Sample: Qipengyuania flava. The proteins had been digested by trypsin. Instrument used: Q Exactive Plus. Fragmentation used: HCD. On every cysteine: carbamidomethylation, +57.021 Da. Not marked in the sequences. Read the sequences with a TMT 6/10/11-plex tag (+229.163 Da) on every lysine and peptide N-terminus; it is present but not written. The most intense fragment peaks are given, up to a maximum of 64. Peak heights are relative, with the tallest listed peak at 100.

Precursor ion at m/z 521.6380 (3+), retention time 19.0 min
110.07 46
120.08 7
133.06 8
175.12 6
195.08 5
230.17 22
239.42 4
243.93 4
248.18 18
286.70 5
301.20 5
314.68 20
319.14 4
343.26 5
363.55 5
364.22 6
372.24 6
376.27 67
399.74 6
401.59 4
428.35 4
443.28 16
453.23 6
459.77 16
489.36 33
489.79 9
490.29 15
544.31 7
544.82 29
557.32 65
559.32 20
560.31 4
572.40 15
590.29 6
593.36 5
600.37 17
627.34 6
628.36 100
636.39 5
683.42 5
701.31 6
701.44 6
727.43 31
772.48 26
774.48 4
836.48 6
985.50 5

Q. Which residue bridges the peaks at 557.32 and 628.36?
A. The interval measures 71.04 and matches alanine (A), residue mass 71.04.

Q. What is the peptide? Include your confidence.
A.
#1 AAANAVAEM[+15.9949]LK (confidence 99%)

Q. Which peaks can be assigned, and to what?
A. tag ion (230.17) | b(1) (301.20) | b(2) (372.24) | y(1) (376.27) | b(3) (443.28) | y(6)-NH3^2 (459.77) | y(2) (489.36) | b(4) (557.32) | y(3)-CH4SO (572.40) | a(5) (600.37) | b(5) (628.36) | y(3) (636.39) | y(4)-CH4SO (701.44) | b(6) (727.43) | y(5)-CH4SO (772.48) | y(5) (836.48)